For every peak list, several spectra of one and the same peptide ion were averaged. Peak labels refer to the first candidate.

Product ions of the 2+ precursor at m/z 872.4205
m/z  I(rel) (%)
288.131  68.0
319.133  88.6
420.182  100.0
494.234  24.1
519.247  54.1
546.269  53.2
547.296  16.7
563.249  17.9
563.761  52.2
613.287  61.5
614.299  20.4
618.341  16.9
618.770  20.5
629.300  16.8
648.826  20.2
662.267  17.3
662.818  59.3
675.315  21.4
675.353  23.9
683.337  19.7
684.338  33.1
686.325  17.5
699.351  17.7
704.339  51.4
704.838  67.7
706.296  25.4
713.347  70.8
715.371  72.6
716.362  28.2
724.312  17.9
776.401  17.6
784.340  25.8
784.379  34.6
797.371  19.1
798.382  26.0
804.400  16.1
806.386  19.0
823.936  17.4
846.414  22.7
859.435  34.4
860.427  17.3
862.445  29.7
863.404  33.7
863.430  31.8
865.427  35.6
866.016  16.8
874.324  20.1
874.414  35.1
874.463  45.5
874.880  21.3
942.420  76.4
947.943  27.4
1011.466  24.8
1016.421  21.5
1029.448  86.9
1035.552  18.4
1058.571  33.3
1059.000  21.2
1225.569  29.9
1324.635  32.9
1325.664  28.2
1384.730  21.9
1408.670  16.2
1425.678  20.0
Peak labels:
319.133	y2 +WN
420.182	y3 +T
519.247	y4 +V
715.371	y6 +PV
494.234	b5
724.312	b7 +TE
942.420	b9 +FA
1029.448	b10 +S
563.761	b11^2 +P
1225.569	b12 +V
613.287	b12^2
1324.635	b13 +V
662.818	b13^2
1425.678	b14 +T
713.347	b14^2
806.386	b15^2 +W
784.379	y7-H2O
706.296	b7-H2O
704.339	b14-H2O^2
797.371	b15-H2O^2
863.404	precursor-H2O^2
288.131	int(TW)
704.838	b14-H2O^2 13C
Peptide candidates:
1) AVDAHTEFASPVVTWN (secure)
Molecular formula: C79H114N20O25
Intensity explained: 54%
Bond coverage: 9 of 15
Order not fixed by the main ion series: A1-H5, T6-E7, F8-A9

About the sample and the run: Source species: Zea mays. Fragmentation mode: CID.